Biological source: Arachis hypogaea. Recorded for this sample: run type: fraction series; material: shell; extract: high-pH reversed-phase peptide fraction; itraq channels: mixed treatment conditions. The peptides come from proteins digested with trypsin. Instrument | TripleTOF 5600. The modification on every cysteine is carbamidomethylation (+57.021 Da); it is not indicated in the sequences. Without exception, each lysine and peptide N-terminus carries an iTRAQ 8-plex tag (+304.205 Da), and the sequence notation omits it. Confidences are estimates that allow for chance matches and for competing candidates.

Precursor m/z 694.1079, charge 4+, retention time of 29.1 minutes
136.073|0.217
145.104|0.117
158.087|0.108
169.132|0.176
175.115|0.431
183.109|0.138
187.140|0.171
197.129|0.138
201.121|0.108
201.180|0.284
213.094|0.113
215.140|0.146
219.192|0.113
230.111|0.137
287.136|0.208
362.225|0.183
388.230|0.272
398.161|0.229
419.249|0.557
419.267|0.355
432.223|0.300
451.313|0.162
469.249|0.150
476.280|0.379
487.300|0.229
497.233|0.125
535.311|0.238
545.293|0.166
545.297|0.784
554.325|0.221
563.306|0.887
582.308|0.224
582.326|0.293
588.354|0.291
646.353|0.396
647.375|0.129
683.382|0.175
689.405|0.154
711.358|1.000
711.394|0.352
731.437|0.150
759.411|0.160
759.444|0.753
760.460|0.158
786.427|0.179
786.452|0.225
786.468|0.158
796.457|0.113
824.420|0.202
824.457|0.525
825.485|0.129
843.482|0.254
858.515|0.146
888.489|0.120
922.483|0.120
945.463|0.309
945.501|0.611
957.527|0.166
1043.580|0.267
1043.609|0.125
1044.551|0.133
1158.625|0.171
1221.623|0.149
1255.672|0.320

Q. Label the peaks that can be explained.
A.
388.23	y3
476.28	b2
487.30	y4
535.31	a3
545.30	b3-18
563.31	b3
588.35	y5
689.41	y6
731.44	a5
759.44	b5
786.45	y7
843.48	y8
888.49	b6
945.50	b7
957.53	y9
1044.55	b8

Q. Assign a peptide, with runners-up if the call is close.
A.
* GNSPVEGVVTLTQDDNGPTTVNVR, probability 99%

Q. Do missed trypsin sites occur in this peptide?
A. Missed cleavages: none.